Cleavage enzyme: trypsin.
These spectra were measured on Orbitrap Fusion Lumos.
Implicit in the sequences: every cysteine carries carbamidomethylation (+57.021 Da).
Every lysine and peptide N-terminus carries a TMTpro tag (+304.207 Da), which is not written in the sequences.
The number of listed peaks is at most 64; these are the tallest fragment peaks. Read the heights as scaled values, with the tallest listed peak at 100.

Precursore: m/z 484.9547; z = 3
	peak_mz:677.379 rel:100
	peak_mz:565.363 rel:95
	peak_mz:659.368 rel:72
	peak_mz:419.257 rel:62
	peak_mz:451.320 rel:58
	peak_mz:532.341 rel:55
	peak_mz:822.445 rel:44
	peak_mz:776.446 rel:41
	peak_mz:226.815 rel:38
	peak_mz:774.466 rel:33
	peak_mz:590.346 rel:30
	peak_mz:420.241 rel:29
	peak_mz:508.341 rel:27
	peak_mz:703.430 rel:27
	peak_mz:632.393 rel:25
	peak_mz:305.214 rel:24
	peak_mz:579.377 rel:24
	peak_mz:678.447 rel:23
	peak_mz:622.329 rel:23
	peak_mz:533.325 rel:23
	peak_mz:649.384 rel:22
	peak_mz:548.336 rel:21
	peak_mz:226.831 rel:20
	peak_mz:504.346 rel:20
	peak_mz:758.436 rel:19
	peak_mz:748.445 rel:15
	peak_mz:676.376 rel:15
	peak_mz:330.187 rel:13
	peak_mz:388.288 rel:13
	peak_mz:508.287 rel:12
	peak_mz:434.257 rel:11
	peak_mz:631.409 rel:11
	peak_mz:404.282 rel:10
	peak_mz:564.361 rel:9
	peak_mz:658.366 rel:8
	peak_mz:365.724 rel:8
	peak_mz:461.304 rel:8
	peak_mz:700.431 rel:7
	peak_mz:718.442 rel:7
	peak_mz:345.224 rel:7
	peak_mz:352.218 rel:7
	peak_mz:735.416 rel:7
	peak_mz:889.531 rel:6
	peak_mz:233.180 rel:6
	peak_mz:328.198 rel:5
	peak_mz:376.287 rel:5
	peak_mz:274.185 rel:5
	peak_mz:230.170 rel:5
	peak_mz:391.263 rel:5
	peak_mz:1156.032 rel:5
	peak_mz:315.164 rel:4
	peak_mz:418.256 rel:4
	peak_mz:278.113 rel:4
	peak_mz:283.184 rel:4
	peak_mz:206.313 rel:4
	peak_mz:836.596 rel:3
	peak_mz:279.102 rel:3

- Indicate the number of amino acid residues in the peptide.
  It contains 10 residues.

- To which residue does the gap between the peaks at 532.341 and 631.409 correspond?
  The gap equals 99.068 and corresponds to valine (V), which has a residue mass of 99.068.

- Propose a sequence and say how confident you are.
  NIVSLNYAVR
Probability: 0.99

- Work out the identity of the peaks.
  274.185 y2; 345.224 y3; 508.287 y4; 622.329 y5; 735.416 y6; 822.445 y7; 419.257 b1; 532.341 b2; 631.409 b3; 718.442 b4; 328.198 y3-NH3; 700.431 b4-H2O; 391.263 a1; 504.346 a2; 315.164 SLN internal; 305.214 whole tag
Likely also present: DLGSVLNK (3+, m/z 485.30): 451.320 y1; 533.325 b2; 565.363 y2; 590.346 b3; 677.379 b4; 678.447 y3; 776.446 b5; 889.531 b6